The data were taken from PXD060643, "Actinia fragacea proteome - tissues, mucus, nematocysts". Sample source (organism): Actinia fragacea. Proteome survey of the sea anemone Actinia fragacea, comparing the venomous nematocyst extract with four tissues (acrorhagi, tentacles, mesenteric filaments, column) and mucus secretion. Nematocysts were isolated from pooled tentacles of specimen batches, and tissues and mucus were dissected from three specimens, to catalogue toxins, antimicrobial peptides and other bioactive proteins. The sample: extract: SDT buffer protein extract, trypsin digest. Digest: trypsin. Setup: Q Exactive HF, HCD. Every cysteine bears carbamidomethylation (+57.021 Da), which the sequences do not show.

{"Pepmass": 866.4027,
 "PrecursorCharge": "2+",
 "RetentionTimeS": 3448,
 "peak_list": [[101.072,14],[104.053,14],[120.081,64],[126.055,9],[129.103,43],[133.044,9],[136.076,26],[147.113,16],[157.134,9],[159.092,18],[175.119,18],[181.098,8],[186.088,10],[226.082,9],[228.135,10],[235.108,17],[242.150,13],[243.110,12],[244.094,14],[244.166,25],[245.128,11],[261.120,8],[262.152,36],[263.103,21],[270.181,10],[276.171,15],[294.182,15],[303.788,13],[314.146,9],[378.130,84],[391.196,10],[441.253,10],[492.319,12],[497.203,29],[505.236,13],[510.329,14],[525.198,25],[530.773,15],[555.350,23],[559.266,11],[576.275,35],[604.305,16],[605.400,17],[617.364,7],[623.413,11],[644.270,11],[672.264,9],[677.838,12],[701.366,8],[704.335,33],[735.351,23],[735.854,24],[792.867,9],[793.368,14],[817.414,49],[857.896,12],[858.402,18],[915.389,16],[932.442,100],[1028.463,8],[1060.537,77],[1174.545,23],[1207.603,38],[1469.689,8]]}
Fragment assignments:
175.119,y1 +R
262.152,y2 +S
391.196,y3 +E
505.236,y4 +N
576.275,y5 +A
704.335,y6 +Q
817.414,y7 +L
932.442,y8 +D
1060.537,y9 +K
530.773,y9++
1207.603,y10 +F
604.305,y10++
677.838,y11++ +F
1469.689,y12 +D
735.351,y12++
792.867,y13++ +D
263.103,b2 +FD
378.130,b3 +D
525.198,b4 +F
672.264,b5 +F
915.389,b7 +KD
1028.463,b8 +L
245.128,y2-NH3
235.108,a2
497.203,a4
644.270,a5
857.896,precursor-NH3++
186.088,int AN
226.082,int NE-H2O
242.150,int LQ
244.094,int NE
276.171,int FK
314.146,int QAN
101.072,imm Q
120.081,imm F
735.854,y12++ iso1
793.368,y13++ iso1
858.402,precursor-NH3++ iso1
Proposed sequence: FDDFFKDLQANESR
Confidence: 0.99
Could also be: none in contention
Modifications: none; Chemical formula: C77H110N20O26; Precursor mass error: +0.5 ppm; Intensity explained: 71%; Backbone bonds with an ion: 13 of 13; Protein match: Spectrin alpha chain, non-erythrocytic 1-like (LOC116308157, A0A6P8J9G7); Residues: 194-207; Measured neutral mass: 1730.791 Da; Residues the ladder does not order: none